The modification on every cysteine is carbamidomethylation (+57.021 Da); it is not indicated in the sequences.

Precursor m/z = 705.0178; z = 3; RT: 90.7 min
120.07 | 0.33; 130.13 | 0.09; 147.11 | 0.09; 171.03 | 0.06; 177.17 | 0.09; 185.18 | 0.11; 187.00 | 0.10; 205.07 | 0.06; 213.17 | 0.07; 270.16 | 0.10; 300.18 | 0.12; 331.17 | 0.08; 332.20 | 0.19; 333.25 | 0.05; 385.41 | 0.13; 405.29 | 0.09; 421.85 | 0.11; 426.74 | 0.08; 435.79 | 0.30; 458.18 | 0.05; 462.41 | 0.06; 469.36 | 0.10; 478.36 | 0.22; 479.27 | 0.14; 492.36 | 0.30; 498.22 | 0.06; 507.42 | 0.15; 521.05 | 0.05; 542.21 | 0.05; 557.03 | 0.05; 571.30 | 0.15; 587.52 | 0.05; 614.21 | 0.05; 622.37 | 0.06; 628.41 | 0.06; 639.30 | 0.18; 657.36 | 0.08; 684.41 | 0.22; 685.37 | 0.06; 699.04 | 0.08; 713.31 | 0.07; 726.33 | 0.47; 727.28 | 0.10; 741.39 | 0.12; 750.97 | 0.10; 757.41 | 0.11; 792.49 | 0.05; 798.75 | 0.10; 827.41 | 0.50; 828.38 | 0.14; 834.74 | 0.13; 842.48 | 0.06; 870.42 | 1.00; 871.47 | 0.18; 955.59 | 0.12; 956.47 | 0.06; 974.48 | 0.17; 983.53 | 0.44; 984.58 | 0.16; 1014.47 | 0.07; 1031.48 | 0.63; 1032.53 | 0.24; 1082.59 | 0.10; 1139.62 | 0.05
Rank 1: IRN[+0.9840]GELGELVGFTSCFGQK 95%
Modified residues: deamidation on N3
Formula: C92H145N25O30S
Stretches of unproven order: I1-R2, N3-E5, G17-Q18
Ion assignments: imm(F) 120.07; y1-NH3 130.13; y1 147.11; b2 270.16; y3 332.20; b8++ 435.79; y4 479.27; b9++ 492.36; y9-H2O++ 507.42; b5 571.30; y5 639.30; b6 684.41; p-H2O+++ 699.04; y6 726.33; y6 isotope 727.28; b7 741.39; y7 827.41; y7 isotope 828.38; a8 842.48; b8 870.42; b8 isotope 871.47; y8 974.48; b9 983.53; b9 isotope 984.58; y9-NH3 1014.47; y9 1031.48; y9 isotope 1032.53; b10 1082.59; b11 1139.62

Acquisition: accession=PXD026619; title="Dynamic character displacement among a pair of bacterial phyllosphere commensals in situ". Organisms in this study: Rhizobium sp. Leaf68 and Sphingomonas sp. Leaf257. Proteins were cut into peptides with trypsin. Spectra from Orbitrap Fusion, fragmentation method HCD. Fragment m/z values are accurate only to about 0.5.